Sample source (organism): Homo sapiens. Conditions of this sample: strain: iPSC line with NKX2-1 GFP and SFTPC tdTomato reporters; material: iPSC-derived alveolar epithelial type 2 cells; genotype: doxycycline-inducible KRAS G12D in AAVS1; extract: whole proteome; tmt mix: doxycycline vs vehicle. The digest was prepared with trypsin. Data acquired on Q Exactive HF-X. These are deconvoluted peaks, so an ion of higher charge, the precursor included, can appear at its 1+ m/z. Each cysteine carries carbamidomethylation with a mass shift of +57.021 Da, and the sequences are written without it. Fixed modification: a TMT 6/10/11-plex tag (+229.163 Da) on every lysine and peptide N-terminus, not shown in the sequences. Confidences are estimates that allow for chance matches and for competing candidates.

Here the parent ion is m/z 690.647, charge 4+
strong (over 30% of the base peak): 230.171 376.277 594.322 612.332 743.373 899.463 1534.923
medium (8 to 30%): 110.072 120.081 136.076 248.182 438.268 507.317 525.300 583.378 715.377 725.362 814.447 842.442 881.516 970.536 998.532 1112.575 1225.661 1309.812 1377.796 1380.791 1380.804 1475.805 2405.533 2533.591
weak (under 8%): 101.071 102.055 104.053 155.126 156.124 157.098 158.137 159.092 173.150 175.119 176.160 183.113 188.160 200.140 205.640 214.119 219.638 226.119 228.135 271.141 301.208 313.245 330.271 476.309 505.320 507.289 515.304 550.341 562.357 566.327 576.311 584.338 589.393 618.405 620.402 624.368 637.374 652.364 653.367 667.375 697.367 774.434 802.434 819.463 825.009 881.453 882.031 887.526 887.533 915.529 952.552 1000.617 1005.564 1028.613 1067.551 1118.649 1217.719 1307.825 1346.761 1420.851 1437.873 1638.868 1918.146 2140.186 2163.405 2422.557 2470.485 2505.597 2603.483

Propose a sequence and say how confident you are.
AHSSMVGVNLPQKAGGFLMK
Probability: 0.99
Lower-ranked matches: -

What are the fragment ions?
101.071 is immonium Q | 104.053 is immonium M | 110.072 is immonium H | 120.081 is immonium F | 157.098 is int(VG) | 200.140 is int(NL-CO) | 214.119 is int(VN) | 219.638 is b2 2+ | 226.119 is int(PQ) | 228.135 is int(NL) | 230.171 is whole tag | 271.141 is int(GVN) | 301.208 is b1 | 376.277 is y1 | 438.268 is b2 | 507.289 is b3-H2O | 507.317 is y2 | 525.300 is b3 | 583.378 is int(PQK) | 584.338 is a4 | 594.322 is b4-H2O | 612.332 is b4 | 620.402 is y3 | 715.377 is a5 | 725.362 is b5-H2O | 743.373 is b5 | 814.447 is a6 | 842.442 is b6 | 881.453 is b7-H2O | 881.516 is y6 | 899.463 is b7 | 952.552 is y7 | 970.536 is a8 | 998.532 is b8 | 1112.575 is b9 | 1225.661 is b10 | 1309.812 is y8 | 1420.851 is y9-NH3 | 1437.873 is y9 | 1534.923 is y10 | 1918.146 is y14 | 2140.186 is b17

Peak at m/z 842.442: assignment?
m/z 842.442 is b6: the first 6 residues (AHSSMV), charge 1+.

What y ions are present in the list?
y1, y2, y3, y6, y7, y8, y9, y10 and y14.

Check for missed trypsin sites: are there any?
1 (after K13).